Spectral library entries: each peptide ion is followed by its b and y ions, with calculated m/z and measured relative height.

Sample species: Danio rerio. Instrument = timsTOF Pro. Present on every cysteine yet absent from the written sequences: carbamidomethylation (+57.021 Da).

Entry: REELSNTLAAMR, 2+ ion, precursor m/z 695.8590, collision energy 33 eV
286.151|15[b2] 377.197|83[y3] 528.278|17[b4] 561.318|20[y5] 662.365|67[y6] 729.353|33[b6]
776.408|60[y7] 830.400|100[b7] 863.440|50[y8] 943.484|62[b8] 976.524|47[y9] 1085.559|77[b10]
1105.567|15[y10] 1216.599|17[b11] 1234.610|17[y11]

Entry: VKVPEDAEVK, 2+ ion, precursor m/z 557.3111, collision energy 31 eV
228.171|16[b2] 246.181|20[y2] 327.239|91[b3] 375.224|14[y3] 424.292|19[b4] 446.261|12[y4]
561.288|21[y5] 690.330|27[y6] 787.383|100[y7] 868.441|18[b8] 886.452|39[y8] 1014.547|11[y9]

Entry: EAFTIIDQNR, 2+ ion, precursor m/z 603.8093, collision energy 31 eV
201.087|12[b2] 289.162|8[y2] 348.155|38[b3] 417.220|49[y3] 449.203|23[b4] 532.247|87[y4]
562.287|19[b5] 645.331|100[y5] 675.371|10[b6] 758.416|39[y6] 859.463|17[y7] 1006.532|19[y8]
1077.569|9[y9]

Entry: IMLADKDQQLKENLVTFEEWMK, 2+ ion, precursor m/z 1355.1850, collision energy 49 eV
464.233|49[y3] 544.280|29[b5] 593.275|100[y4] 722.318|55[y5] 787.402|23[b7] 970.434|11[y7]
1069.502|69[y8]

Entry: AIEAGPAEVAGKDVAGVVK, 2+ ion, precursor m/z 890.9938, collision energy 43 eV
246.181|41[y2] 314.171|47[b3] 345.250|60[y3] 385.208|38[b4] 402.271|27[y4] 442.230|100[b5]
473.308|36[y5] 539.282|66[b6] 572.377|80[y6] 610.320|49[b7] 687.404|78[y7] 739.362|58[b8]
815.499|12[y8] 838.430|26[b9] 872.520|39[y9] 909.468|22[b10] 943.557|32[y10] 966.489|10[b11]
1042.625|41[y11] 1171.668|26[y12] 1209.611|10[b13] 1242.705|9[y13] 1339.758|20[y14] 1379.717|16[b15]
1396.779|18[y15]